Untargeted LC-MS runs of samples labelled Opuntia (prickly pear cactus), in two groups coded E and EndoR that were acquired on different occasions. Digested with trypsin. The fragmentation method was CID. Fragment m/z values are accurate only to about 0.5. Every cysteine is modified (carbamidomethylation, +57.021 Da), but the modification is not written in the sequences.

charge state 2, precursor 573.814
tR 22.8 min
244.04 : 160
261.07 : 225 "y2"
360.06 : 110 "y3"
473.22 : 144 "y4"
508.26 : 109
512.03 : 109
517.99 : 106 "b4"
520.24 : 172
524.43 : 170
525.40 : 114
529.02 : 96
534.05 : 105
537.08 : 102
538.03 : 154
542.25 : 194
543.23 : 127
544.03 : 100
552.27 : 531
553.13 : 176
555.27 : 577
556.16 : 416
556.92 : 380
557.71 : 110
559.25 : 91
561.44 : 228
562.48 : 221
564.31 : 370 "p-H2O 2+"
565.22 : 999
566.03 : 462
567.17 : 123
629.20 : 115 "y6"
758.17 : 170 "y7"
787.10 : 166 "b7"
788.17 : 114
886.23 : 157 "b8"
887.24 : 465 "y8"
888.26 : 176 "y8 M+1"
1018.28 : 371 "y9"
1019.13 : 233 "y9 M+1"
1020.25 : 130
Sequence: KMEEGVIVNK, probability 99%
Elemental formula: C49H87N13O16S
Calculated mass: 1145.6114 Da
Bonds covered: 7 of 9
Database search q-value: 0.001
Order not shown by the fragments: G5-V6, N9-K10